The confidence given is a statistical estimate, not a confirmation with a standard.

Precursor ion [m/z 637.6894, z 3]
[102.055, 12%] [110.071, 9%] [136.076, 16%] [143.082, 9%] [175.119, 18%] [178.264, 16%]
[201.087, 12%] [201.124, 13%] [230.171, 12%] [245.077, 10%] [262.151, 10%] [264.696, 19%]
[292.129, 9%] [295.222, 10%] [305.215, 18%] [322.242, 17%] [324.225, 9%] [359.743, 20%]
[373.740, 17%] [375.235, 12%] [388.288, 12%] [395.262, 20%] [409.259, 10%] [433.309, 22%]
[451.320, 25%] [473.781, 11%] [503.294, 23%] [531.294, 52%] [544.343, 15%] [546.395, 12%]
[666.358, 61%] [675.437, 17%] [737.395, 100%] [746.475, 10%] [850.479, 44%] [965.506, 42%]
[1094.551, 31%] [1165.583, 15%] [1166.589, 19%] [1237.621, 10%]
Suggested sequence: [+304.2071]-KLEAAEDIAYQLSR - likely; K[+304.2071]LEAAEDIAYQLSR - unlikely
Precursor neutral mass: 1910.046 Da
Identified fragments, taking the likeliest candidate: 175.119 [y1]; 262.151 [y2]; 375.235 [y3]; 503.294 [y4]; 666.358 [y5]; 737.395 [y6]; 850.479 [y7]; 965.506 [y8]; 1094.551 [y9]; 1165.583 [y10]; 433.309 [b1]; 546.395 [b2]; 675.437 [b3]; 746.475 [b4]; 373.740 [b4²⁺]; 409.259 [b5²⁺]; 473.781 [b6²⁺]; 531.294 [b7²⁺]; 264.696 [b2-H2O²⁺]; 143.082 [internal AA]; 201.087 [internal EA]; 201.124 [internal LS]; 245.077 [internal ED]; 292.129 [internal YQ]; 102.055 [imm. E]; 136.076 [imm. Y]; 305.215 [cleaved tag]; 1166.589 [y10 M+1]

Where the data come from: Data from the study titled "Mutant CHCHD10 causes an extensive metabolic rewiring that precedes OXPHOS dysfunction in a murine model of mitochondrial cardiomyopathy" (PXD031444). Origin (species): Mus musculus. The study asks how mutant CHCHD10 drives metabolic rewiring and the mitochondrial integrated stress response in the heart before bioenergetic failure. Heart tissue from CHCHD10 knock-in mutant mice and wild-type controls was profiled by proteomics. Experimental condition: material: heart. Digestion: trypsin. Mass spectrometer Orbitrap Fusion Lumos, fragmentation HCD.